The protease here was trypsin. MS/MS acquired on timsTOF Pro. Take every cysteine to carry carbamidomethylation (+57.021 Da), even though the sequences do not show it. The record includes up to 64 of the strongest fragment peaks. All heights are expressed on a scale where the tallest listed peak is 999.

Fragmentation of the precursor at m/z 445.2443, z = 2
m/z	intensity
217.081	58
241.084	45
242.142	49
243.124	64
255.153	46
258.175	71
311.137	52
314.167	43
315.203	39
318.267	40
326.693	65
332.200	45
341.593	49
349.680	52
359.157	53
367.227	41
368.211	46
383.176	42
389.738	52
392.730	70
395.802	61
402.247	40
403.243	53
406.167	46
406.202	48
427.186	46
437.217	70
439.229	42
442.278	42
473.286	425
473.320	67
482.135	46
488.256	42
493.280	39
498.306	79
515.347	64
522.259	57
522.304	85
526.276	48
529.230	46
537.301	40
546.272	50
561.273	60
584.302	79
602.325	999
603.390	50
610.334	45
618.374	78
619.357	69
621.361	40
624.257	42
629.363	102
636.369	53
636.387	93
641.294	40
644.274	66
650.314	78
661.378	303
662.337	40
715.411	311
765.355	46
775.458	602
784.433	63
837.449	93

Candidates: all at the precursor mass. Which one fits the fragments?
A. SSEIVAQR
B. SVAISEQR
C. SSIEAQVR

C, that is, SSIEAQVR.

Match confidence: probable, 90%
Interpreted peaks: y3 at 402.25, y4 at 473.29, y5 at 602.33, y6 at 715.41, y7-H2O at 784.43